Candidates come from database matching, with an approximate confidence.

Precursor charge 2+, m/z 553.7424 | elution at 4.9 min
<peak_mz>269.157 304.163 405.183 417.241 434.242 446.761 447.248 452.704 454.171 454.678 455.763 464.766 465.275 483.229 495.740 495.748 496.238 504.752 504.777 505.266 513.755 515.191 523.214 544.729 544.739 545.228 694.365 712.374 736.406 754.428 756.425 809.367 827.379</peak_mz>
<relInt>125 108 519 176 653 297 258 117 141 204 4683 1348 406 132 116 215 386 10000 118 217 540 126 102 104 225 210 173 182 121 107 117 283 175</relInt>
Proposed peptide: AKS[Phospho]RS[Phospho]LER
Certainty: 99%
Lower-ranked matches: n/a
Molecular formula: C38H73N15O19P2; Theoretical neutral mass: 1105.4682 Da; Matched intensity: 52%; Taxon: Homo sapiens; Precursor neutral mass: 1105.470 Da; Residues the ladder does not order: A1-K2, S3-S5, E7-R8
Matched peaks: {"269.157": "b3-H3PO4", "304.163": "y2", "405.183": "y6-H3PO4++", "417.241": "y3", "454.171": "y6++", "504.752": "parent-H3PO4++", "544.739": "parent-H2O++", "545.228": "parent-NH3++", "809.367": "y6-H3PO4"}

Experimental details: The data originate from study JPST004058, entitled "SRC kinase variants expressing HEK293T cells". The sample was taken from Homo sapiens. Sample conditions: strain: HEK293T; material: cell lysate; extract: TiO2 phosphopeptide enrichment. Digestion was done with trypsin.